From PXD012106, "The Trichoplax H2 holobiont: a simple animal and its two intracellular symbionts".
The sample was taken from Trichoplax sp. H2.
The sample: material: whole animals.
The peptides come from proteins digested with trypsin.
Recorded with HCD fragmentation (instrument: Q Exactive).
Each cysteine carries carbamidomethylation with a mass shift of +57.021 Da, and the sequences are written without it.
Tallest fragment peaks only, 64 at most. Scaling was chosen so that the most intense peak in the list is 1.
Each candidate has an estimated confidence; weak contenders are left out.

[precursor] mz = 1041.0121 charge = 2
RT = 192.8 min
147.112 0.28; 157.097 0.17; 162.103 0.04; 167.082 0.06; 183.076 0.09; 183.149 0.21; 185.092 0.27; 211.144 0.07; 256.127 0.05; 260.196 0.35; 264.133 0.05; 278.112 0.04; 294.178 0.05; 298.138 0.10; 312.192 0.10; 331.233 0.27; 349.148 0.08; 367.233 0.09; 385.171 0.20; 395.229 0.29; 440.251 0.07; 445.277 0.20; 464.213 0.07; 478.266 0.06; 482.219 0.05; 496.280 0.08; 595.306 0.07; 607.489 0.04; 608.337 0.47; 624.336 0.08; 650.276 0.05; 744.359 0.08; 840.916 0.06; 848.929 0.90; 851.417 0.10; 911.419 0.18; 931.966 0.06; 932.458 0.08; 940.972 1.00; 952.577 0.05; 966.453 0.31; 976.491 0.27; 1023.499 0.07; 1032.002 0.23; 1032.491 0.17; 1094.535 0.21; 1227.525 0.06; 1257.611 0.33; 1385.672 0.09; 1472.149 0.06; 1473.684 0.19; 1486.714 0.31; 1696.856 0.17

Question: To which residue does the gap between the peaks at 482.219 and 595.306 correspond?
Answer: With a residue mass of 113.084, leucine or isoleucine (L/I) matches the gap of 113.087.

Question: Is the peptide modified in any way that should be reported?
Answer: Yes, modified as follows: acetylation on the N-terminus.

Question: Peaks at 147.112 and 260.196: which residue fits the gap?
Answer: For a gap of 113.084, the match is leucine or isoleucine (L/I), with residue mass 113.084.

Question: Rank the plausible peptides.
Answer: [Acetyl]-SAPSPITQYKDQDYNALK (very strong)

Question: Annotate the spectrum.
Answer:
147.112 y1
157.097 int(PS-CO)
167.082 int(PS-H2O)
183.076 b2-H2O
183.149 int(PI-CO)
185.092 int(PS)
211.144 int(PI)
256.127 int(APS)
260.196 y2
278.112 int(YN)
294.178 int(PIT-H2O)
298.138 b3
312.192 int(PIT)
331.233 y3
349.148 int(YNA)
385.171 b4
395.229 int(PSPI)
440.251 int(PITQ)
445.277 y4
464.213 b5-H2O
482.219 b5
595.306 b6
608.337 y5
624.336 int(PSPITQ)
848.929 y14^2
851.417 y7
911.419 b16^2
931.966 y16-H2O^2
932.458 y16-NH3^2
940.972 y16^2
966.453 y8
976.491 y17^2
1032.002 prec-H2O^2
1032.491 prec-NH3^2
1094.535 y9
1257.611 y10
1385.672 y11
1473.684 b13
1486.714 y12
1696.856 y14